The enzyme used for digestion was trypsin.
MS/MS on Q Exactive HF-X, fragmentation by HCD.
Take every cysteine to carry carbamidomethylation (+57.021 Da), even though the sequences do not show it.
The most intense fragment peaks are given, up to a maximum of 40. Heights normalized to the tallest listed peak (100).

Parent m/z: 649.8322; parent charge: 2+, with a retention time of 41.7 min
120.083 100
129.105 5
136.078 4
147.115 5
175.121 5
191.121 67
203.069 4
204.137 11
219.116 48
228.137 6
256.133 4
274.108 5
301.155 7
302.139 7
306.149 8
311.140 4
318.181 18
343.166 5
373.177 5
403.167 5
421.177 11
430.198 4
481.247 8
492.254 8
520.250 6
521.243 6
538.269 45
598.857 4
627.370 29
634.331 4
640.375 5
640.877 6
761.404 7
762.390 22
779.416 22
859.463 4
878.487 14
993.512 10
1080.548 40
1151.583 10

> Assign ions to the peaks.
mz,ion
147.115,y1 +K
204.137,y2 +G
318.181,y3 +N
481.247,y4 +Y
538.269,y5 +G
779.416,y7 +QL
878.487,y8 +V
993.512,y9 +D
1080.548,y10 +S
1151.583,y11 +A
219.116,b2 +FA
306.149,b3 +S
421.177,b4 +D
520.250,b5 +V
129.105,y1-H2O
301.155,y3-NH3
521.243,y5-NH3
634.331,y6-NH3
762.390,y7-NH3
403.167,b4-H2O
191.121,a2
492.254,a5
203.069,int(SD)
228.137,int(VQ)
274.108,int(ASD)
302.139,int(SDV)
343.166,int(DVQ)
373.177,int(ASDV)
430.198,int(SDVQ)
120.083,imm. F
136.078,imm. Y

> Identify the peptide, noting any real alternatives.
FASDVQLGYNGK
Confidence in the match: 0.99

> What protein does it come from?
Phosphocarrier protein HPr (ptsH, A0A1D2KKG1, Brochothrix thermosphacta), residues 29 to 40.